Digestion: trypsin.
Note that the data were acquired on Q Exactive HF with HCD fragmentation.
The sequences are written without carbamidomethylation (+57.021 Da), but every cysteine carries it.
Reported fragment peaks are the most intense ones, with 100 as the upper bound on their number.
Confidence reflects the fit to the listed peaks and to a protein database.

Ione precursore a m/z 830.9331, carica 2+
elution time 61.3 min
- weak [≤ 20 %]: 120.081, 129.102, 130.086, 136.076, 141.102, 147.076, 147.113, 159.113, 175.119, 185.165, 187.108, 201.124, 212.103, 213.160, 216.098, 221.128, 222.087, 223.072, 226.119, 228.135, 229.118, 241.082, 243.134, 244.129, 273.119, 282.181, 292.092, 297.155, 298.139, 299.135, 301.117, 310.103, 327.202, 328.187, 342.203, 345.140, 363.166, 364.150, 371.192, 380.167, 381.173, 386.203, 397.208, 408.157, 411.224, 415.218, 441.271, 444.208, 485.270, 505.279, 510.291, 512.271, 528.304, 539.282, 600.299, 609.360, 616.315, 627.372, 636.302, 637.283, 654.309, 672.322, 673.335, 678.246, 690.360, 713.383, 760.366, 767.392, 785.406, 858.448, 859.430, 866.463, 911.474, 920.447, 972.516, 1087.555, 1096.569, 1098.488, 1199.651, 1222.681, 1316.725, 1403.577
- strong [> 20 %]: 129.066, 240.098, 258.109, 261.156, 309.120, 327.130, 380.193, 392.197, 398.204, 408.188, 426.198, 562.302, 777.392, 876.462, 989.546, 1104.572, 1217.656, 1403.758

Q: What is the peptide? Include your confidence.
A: EQSVLDLVSQGLMNK (99%)

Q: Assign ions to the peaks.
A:
y1-H2O	129.102
y1-NH3	130.086
y1	147.113
SV-CO internal	159.113
VL-CO internal	185.165
SV internal	187.108
LD-CO internal	201.124
VL internal	213.160
QS internal	216.098
LD internal	229.118
b2-H2O	240.098
b2-NH3	241.082
y2-NH3	244.129
b2	258.109
y2	261.156
SQG internal	273.119
b3-H2O	327.130
VLD internal	328.187
LDL internal	342.203
b3	345.140
y7-H2O++	380.193
SQGL internal	386.203
y3	392.197
SVLD internal	415.218
b4-H2O	426.198
VLDL internal	441.271
b4	444.208
y4	505.279
b5-H2O	539.282
y5	562.302
b6-H2O	654.309
b6	672.322
y6-NH3	673.335
y6	690.360
y7-NH3	760.366
b7-H2O	767.392
y7	777.392
b7	785.406
y8-H2O	858.448
y8-NH3	859.430
b8-H2O	866.463
y8	876.462
y9-NH3	972.516
y9	989.546
y10-NH3	1087.555
y10	1104.572
y11-H2O	1199.651
y11	1217.656
y12	1316.725
y13	1403.758

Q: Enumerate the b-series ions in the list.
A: b2, b3, b4, b6 and b7.

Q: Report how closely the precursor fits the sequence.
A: From the calculated m/z, 830.9324, an error of +0.9 ppm follows.

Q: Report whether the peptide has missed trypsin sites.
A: No.